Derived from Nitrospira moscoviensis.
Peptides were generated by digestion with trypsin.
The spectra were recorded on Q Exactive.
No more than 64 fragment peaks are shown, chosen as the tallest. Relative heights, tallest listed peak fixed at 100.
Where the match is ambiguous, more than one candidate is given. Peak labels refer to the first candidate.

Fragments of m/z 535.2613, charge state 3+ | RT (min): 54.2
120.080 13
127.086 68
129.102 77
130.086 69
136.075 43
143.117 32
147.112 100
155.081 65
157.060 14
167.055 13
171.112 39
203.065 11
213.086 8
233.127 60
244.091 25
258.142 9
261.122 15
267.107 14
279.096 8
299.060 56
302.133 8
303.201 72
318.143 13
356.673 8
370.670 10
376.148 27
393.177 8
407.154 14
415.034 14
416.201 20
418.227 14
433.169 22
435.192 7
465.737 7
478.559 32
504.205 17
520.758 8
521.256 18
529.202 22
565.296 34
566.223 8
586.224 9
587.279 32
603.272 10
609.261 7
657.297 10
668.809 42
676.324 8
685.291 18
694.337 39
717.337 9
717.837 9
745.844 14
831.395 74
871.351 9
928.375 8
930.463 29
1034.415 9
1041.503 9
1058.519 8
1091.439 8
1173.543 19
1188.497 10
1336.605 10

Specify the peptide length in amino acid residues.
It has 14 residues.

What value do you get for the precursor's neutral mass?
It is 1602.762 Da, since (m/z − 1.00728) × 3 gives that value.

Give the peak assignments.
  147.112 y1 +K
  303.201 y3 +GV
  418.227 y4 +D
  565.296 y5 +F
  694.337 y6 +E
  831.395 y7 +H
  416.201 y7^2
  930.463 y8 +V
  465.737 y8^2
  1058.519 y9 +Q
  1173.543 y10 +D
  587.279 y10^2
  1336.605 y11 +Y
  668.809 y11^2
  717.337 y12^2 +P
  478.559 y12^3
  745.844 y13^2 +G
  171.112 b2 +IG
  129.102 y1-H2O
  130.086 y1-NH3
  676.324 y6-H2O
  1041.503 y9-NH3
  520.758 y9-H2O^2
  521.256 y9-NH3^2
  143.117 a2
  127.086 int(GP-CO)
  155.081 int(GP)
  233.127 int(PY-CO)
  244.091 int(DQ)
  261.122 int(PY)
  267.107 int(HE)
  279.096 int(YD)
  318.143 int(GPY)
  376.148 int(PYD)
  407.154 int(YDQ)
  433.169 int(GPYD)
  504.205 int(PYDQ)
  529.202 int(HEFD)
  603.272 int(PYDQV)
  120.080 imm(F)
  136.075 imm(Y)
  717.837 y12^2 isotope

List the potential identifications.
IGPYDQVHEFDGVK, very strong